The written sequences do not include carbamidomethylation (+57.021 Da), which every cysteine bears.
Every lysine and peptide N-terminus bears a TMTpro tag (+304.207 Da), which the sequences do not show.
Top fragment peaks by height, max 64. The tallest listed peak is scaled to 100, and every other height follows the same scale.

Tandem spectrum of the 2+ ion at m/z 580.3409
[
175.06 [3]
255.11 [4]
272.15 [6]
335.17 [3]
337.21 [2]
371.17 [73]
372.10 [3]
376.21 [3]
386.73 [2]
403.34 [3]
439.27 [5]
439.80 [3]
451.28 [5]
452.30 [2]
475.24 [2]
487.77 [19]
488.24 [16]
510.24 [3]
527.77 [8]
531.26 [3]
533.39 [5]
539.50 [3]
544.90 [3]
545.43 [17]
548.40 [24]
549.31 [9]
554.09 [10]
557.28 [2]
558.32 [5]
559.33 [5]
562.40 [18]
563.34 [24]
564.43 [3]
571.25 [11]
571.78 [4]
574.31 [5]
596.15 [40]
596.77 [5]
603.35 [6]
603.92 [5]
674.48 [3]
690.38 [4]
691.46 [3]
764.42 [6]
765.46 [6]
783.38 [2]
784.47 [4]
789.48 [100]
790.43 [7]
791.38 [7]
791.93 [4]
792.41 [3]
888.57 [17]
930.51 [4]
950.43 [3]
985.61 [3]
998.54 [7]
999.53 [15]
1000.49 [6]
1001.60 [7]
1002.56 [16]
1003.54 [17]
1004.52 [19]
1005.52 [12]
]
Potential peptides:
#1 ANIADVPR - 99%
PTMs: only the fixed ones; Formula: C44[13C]7H87N13[15N]2O15; Explained intensity: 38%; Cleavages seen: 6 of 7; From protein: 2-oxoglutarate oxidoreductase, alpha subunit (KY5_4744c, A0A291QDR7); Order not fixed by the main ion series: N2-I3
Fragment assignments: 789.48 -> b5 | 371.17 -> y3 | 888.57 -> b6 | 571.25 -> prec-H2O^2+ | 790.43 -> b5 isotope | 272.15 -> y2 | 603.35 -> b3 | 255.11 -> y2-NH3 | 784.47 -> y7 | 175.06 -> y1 | 376.21 -> b1 | 674.48 -> b4 | 372.10 -> y3 isotope | 985.61 -> b7 | 557.28 -> y5

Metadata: Sample from Streptomyces formicae. Sample conditions: material: whole-cell biomass; medium: SFM agar; time: 5 days growth. Proteolysis was carried out with trypsin. MS/MS on Orbitrap Eclipse, fragmentation by CID. The fragment scans are low resolution (about ±0.5 m/z).